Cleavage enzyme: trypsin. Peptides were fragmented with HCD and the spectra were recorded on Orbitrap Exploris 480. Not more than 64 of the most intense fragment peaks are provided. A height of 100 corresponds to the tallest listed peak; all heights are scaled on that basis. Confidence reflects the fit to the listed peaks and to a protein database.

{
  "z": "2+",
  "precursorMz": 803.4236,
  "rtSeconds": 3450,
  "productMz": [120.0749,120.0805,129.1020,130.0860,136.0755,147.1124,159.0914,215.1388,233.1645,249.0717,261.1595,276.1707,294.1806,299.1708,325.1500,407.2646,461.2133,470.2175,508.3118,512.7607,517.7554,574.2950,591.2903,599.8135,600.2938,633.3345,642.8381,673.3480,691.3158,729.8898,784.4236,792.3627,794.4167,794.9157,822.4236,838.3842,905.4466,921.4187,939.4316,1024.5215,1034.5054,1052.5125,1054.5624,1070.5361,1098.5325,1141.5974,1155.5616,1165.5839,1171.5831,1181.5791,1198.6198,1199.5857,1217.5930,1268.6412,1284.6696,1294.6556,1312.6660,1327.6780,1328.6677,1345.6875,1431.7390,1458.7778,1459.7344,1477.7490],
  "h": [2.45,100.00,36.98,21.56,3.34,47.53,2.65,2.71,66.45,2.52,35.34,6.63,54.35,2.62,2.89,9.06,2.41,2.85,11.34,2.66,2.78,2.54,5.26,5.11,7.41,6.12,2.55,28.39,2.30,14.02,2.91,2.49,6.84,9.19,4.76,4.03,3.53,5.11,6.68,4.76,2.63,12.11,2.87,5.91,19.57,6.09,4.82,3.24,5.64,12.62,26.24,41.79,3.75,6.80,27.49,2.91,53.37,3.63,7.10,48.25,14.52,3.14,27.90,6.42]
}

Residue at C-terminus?
It is lysine (K).

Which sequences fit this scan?
FLFGSNRFETLFK [0.99]

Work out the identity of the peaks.
Imm-F	120.08
y1-H2O+	129.10
y1-NH3+	130.09
y1+	147.11
int(TL)	215.14
a2+	233.16
b2+	261.16
y2-H2O+	276.17
y2+	294.18
y3+	407.26
y4+	508.31
b10-H2O++	591.29
y10++	599.81
b10++	600.29
y11++	673.35
y12++	729.89
y6+	784.42
parent-H2O++	794.42
parent-NH3++	794.92
b7+	822.42
y8+	1054.56
a9+	1070.54
b9+	1098.53
y9+	1141.60
a10+	1171.58
b10-H2O+	1181.58
y10+	1198.62
b10+	1199.59
a11+	1284.67
b11-H2O+	1294.66
b11+	1312.67
y11-H2O+	1327.68
y11-NH3+	1328.67
y11+	1345.69
a12+	1431.74
y12+	1458.78
b12+	1459.73

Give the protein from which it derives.
Beta-conglycinin alpha subunit 1 (CG-3, P0DO16, Glycine max), residues 196 to 208 (not unique: other genes encoding it, 4).

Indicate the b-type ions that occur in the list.
b2, b7, b9, b10, b11 and b12.

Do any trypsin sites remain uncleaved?
The peptide has 1, after R7.

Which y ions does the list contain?
y1, y2, y3, y4, y6, y8, y9, y10, y11 and y12.